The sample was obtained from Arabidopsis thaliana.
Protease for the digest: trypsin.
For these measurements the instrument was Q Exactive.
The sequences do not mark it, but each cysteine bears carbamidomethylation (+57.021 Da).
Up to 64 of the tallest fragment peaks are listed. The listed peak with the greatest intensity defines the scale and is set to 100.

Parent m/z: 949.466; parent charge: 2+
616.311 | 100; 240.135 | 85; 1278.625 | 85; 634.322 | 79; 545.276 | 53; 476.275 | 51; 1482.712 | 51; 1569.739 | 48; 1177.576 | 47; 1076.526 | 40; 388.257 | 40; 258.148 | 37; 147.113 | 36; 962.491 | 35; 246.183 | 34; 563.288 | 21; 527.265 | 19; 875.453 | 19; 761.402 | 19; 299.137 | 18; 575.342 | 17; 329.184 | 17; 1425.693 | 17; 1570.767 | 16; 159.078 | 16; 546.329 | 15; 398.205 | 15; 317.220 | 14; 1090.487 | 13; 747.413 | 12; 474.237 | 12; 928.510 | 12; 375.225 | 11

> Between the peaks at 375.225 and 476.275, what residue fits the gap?
Spacing 101.050 -> threonine (T), residue mass 101.048.

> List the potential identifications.
GTVASGFTTNSNGEVTEVK
Estimated confidence: 0.99

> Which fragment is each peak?
240.135: b3-H2O
1278.625: y12
476.275: y4
1482.712: y14
1569.739: y15
1177.576: y11
1076.526: y10
258.148: b3
147.113: y1
962.491: y9
246.183: y2
875.453: y8
761.402: y7
575.342: y5
329.184: b4
1425.693: y13
159.078: b2
398.205: b5-H2O
375.225: y3

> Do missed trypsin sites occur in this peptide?
None were missed.